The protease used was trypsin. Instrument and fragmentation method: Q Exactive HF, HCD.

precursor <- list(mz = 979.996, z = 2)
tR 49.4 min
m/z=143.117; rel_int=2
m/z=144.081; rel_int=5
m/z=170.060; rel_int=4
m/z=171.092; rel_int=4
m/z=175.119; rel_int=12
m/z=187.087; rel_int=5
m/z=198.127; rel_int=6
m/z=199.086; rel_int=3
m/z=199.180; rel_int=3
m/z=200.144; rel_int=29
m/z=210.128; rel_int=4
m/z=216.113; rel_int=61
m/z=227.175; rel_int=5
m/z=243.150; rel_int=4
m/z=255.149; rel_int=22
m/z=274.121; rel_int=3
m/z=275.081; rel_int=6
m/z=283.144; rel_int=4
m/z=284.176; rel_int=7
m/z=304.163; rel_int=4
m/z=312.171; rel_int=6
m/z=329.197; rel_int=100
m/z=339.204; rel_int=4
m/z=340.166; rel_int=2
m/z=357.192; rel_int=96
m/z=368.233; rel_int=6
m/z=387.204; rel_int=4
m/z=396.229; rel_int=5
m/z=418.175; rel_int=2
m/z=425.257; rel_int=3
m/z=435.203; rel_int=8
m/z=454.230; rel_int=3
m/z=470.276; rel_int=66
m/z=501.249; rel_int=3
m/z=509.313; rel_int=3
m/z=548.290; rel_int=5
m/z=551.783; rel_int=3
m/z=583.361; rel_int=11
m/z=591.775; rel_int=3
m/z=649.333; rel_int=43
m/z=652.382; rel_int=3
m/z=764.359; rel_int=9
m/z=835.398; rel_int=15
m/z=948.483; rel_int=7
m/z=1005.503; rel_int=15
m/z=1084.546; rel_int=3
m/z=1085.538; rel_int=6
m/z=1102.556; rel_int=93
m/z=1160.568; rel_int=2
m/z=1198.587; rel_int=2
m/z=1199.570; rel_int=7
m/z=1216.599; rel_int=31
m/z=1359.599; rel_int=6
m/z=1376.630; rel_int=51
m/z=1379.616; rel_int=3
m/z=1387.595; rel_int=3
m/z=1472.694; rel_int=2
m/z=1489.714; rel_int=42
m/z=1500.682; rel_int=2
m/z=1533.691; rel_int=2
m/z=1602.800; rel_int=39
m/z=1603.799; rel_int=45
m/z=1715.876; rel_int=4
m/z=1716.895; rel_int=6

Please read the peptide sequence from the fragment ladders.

At charge 2+, a precursor m/z of 979.996 gives a neutral mass of 1957.977 Da.

Reading the y ions from the C-terminus, with water plus a proton (19.018) as the start:
y1 175.119: +156.101 = R
y2 304.163: +129.044 = E
y3 435.203: +131.040 = M
y4 548.290: +113.087 = L/I
y5 649.333: +101.043 = T
y6 764.359: +115.026 = D
y7 835.398: +71.039 = A
y8 948.483: +113.085 = L/I
y9 1005.503: +57.020 = G
y10 1102.556: +97.053 = P
y11 1216.599: +114.043 = N
y12 1376.630: +160.031 = C(+57.02)
y13 1489.714: +113.084 = L/I
y14 1602.800: +113.086 = L/I
y15 1715.876: +113.076 = L/I
Remainder from the last y ion to MH+: 243.11 = W with the terminal +57.02

b ladder as read from the N-terminus, with a proton (1.007) as the base:
b? 357.192: +356.185 = a gap, not read here
b? 470.276: +113.084 = L/I
b? 583.361: +113.085 = L/I

The matched peptide reads (cam)-WLLLC(cam)NPGLADTIMER and has a calculated mass of 1957.975 Da. Telling L from I takes more than these masses.

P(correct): 0.85
Fragment matches: 175.119: y1; 304.163: y2; 435.203: y3; 548.290: y4; 649.333: y5; 764.359: y6; 835.398: y7; 948.483: y8; 1005.503: y9; 1102.556: y10; 551.783: y10++; 1216.599: y11; 1376.630: y12; 1489.714: y13; 1602.800: y14; 1715.876: y15; 357.192: b2; 470.276: b3; 583.361: b4; 418.175: y3-NH3; 1084.546: y10-H2O; 1085.538: y10-NH3; 1198.587: y11-H2O; 1199.570: y11-NH3; 1359.599: y12-NH3; 1472.694: y13-NH3; 216.113: a1; 329.197: a2; 199.180: int. LL-CO; 227.175: int. LL; 274.121: int. LC(cam); 275.081: int. C(cam)N; 339.204: int. PGLA; 387.204: int. LLC(cam); 454.230: int. PGLAD; 501.249: int. LLC(cam)N; 1603.799: y14 isotope